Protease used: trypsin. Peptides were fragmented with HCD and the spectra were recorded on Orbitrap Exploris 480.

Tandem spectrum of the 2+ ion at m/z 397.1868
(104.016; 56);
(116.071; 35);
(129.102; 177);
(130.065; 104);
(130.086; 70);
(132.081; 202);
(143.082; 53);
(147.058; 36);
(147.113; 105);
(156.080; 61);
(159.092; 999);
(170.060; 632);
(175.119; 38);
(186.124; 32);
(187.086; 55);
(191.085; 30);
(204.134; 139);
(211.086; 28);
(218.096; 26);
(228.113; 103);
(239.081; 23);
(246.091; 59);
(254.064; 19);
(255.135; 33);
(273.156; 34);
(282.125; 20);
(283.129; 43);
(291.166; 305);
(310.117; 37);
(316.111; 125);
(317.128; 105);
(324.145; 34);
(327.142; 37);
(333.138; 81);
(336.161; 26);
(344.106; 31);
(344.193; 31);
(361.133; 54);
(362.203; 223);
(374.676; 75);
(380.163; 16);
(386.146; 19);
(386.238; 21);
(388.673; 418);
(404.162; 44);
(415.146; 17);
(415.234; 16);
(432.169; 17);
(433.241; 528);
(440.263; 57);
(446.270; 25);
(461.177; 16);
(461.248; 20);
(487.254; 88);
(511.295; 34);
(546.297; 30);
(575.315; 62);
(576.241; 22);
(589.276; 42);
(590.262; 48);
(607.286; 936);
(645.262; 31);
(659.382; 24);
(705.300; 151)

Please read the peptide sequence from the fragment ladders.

Neutral mass 792.359 Da (precursor m/z 397.1868, 2+).

Reading from the C-terminal end, the y series starts at water plus a proton (19.018):
y1 147.113: +128.095 = K
y2 204.134: +57.021 = G
y3 291.166: +87.032 = S
y4 362.203: +71.037 = A
y5 433.241: +71.038 = A
y ion 607.286: +174.045 = a gap, perhaps A + C, or S + S
The whole peptide (MH+) lies 186.08 above the last y ion, matching W

The b ladder begins at 1.007 (a proton) and is read from the N-terminus:
b ion 361.133: +360.126 = a gap that this step does not resolve
b ion 432.169: +71.036 = A

That gives W[174.045 Da]AASGK; these steps do not settle the rest.

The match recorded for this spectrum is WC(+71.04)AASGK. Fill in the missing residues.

- C(+71.04): calculated 174.046, observed 174.045
Peptide mass: 792.359 Da (calculated).

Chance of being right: 0.90
Peak annotations: 129.102 y1-H2O, 130.086 y1-NH3, 143.082 internal AA, 147.113 y1, 159.092 imm W, 186.124 y2-H2O, 204.134 y2, 218.096 internal C(+71.04)A-CO, 246.091 internal C(+71.04)A, 273.156 y3-H2O, 291.166 y3, 317.128 internal C(+71.04)AA, 333.138 a2, 344.193 y4-H2O, 361.133 b2, 362.203 y4, 388.673 p-NH3++, 404.162 internal C(+71.04)AAS, 415.234 y5-H2O, 432.169 b3, 433.241 y5, 589.276 y6-H2O, 590.262 y6-NH3, 607.286 y6